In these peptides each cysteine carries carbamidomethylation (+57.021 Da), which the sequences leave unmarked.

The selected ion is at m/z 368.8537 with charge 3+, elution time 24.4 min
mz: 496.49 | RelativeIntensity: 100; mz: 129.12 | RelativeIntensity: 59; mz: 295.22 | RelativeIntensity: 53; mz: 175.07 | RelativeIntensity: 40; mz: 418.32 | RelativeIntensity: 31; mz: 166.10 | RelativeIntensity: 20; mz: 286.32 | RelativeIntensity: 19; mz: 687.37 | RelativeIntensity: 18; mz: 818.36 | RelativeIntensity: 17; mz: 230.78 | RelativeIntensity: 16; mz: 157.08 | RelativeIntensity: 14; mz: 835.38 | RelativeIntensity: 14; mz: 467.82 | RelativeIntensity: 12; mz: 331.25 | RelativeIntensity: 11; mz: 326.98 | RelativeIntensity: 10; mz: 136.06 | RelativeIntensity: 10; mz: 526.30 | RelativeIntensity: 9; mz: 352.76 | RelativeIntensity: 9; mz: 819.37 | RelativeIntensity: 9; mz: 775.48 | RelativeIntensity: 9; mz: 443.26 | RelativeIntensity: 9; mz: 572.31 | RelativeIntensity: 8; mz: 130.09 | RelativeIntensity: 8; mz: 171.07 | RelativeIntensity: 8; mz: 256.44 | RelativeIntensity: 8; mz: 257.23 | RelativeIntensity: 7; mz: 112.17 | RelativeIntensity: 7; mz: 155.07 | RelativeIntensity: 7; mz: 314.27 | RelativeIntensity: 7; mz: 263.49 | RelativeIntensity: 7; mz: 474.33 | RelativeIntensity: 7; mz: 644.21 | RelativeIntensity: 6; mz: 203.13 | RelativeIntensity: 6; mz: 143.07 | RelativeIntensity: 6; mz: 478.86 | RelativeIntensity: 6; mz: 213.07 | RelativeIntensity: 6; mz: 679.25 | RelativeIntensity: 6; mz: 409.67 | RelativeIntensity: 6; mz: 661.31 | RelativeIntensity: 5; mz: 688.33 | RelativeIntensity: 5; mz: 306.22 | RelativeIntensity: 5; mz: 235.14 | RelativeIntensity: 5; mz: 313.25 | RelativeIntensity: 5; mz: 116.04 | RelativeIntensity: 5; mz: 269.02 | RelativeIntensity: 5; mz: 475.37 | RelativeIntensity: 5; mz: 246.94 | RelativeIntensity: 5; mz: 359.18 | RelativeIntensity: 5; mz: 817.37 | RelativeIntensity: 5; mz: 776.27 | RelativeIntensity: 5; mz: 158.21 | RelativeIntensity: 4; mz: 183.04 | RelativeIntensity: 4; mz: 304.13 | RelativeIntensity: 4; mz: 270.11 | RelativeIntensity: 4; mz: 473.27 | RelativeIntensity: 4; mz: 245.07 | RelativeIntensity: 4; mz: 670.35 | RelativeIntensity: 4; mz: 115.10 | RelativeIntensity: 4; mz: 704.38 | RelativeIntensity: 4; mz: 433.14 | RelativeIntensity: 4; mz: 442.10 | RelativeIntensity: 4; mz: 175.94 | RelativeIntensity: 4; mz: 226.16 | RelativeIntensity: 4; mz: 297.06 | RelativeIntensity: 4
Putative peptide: IGVMDEERR (99%)
PTMs: none
Formula: C44H77N15O16S
Precursor error: -0.1 ppm
Backbone bonds with an ion: 8 of 8
Peaks accounted for:
mz: 496.49 | RelativeIntensity: 100 | annotation: y8²⁺; mz: 129.12 | RelativeIntensity: 59 | annotation: ?; mz: 295.22 | RelativeIntensity: 53 | annotation: y4²⁺; mz: 175.07 | RelativeIntensity: 40 | annotation: y1; mz: 418.32 | RelativeIntensity: 31 | annotation: y6²⁺; mz: 166.10 | RelativeIntensity: 20 | annotation: y2²⁺; mz: 286.32 | RelativeIntensity: 19 | annotation: y4-H2O²⁺; mz: 687.37 | RelativeIntensity: 18 | annotation: y5-NH3; mz: 818.36 | RelativeIntensity: 17 | annotation: y6-NH3; mz: 230.78 | RelativeIntensity: 16 | annotation: y3²⁺; mz: 157.08 | RelativeIntensity: 14 | annotation: y1-H2O; mz: 835.38 | RelativeIntensity: 14 | annotation: y6; mz: 467.82 | RelativeIntensity: 12 | annotation: y7²⁺; mz: 331.25 | RelativeIntensity: 11 | annotation: y2; mz: 326.98 | RelativeIntensity: 10 | annotation: ?; mz: 136.06 | RelativeIntensity: 10 | annotation: ?; mz: 526.30 | RelativeIntensity: 9 | annotation: ?; mz: 352.76 | RelativeIntensity: 9 | annotation: y5²⁺; mz: 819.37 | RelativeIntensity: 9 | annotation: y6-NH3 iso1; mz: 775.48 | RelativeIntensity: 9 | annotation: ?; mz: 443.26 | RelativeIntensity: 9 | annotation: y3-NH3; mz: 572.31 | RelativeIntensity: 8 | annotation: y4-NH3; mz: 130.09 | RelativeIntensity: 8 | annotation: ?; mz: 171.07 | RelativeIntensity: 8 | annotation: b2; mz: 256.44 | RelativeIntensity: 8 | annotation: ?; mz: 257.23 | RelativeIntensity: 7 | annotation: ?; mz: 112.17 | RelativeIntensity: 7 | annotation: ?; mz: 155.07 | RelativeIntensity: 7 | annotation: ?; mz: 314.27 | RelativeIntensity: 7 | annotation: ?; mz: 263.49 | RelativeIntensity: 7 | annotation: ?; mz: 474.33 | RelativeIntensity: 7 | annotation: ?; mz: 644.21 | RelativeIntensity: 6 | annotation: ?; mz: 203.13 | RelativeIntensity: 6 | annotation: ?; mz: 143.07 | RelativeIntensity: 6 | annotation: a2; mz: 478.86 | RelativeIntensity: 6 | annotation: ?; mz: 213.07 | RelativeIntensity: 6 | annotation: ?; mz: 679.25 | RelativeIntensity: 6 | annotation: ?; mz: 409.67 | RelativeIntensity: 6 | annotation: ?; mz: 661.31 | RelativeIntensity: 5 | annotation: ?; mz: 688.33 | RelativeIntensity: 5 | annotation: y5-NH3 iso1; mz: 306.22 | RelativeIntensity: 5 | annotation: ?; mz: 235.14 | RelativeIntensity: 5 | annotation: ?; mz: 313.25 | RelativeIntensity: 5 | annotation: ?; mz: 116.04 | RelativeIntensity: 5 | annotation: ?; mz: 269.02 | RelativeIntensity: 5 | annotation: ?; mz: 475.37 | RelativeIntensity: 5 | annotation: ?; mz: 246.94 | RelativeIntensity: 5 | annotation: ?; mz: 359.18 | RelativeIntensity: 5 | annotation: ?; mz: 817.37 | RelativeIntensity: 5 | annotation: ?; mz: 776.27 | RelativeIntensity: 5 | annotation: ?; mz: 158.21 | RelativeIntensity: 4 | annotation: ?; mz: 183.04 | RelativeIntensity: 4 | annotation: ?; mz: 304.13 | RelativeIntensity: 4 | annotation: ?; mz: 270.11 | RelativeIntensity: 4 | annotation: ?; mz: 473.27 | RelativeIntensity: 4 | annotation: ?; mz: 245.07 | RelativeIntensity: 4 | annotation: ?; mz: 670.35 | RelativeIntensity: 4 | annotation: ?; mz: 115.10 | RelativeIntensity: 4 | annotation: ?; mz: 704.38 | RelativeIntensity: 4 | annotation: y5; mz: 433.14 | RelativeIntensity: 4 | annotation: ?; mz: 442.10 | RelativeIntensity: 4 | annotation: ?; mz: 175.94 | RelativeIntensity: 4 | annotation: ?; mz: 226.16 | RelativeIntensity: 4 | annotation: ?; mz: 297.06 | RelativeIntensity: 4 | annotation: ?

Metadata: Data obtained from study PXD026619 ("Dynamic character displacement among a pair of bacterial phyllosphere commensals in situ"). The study covers Rhizobium sp. Leaf68 and Sphingomonas sp. Leaf257. Digestion enzyme: trypsin. Run on Orbitrap Fusion, fragmented with HCD. Low-resolution MS/MS; allow 0.5 m/z on fragment masses.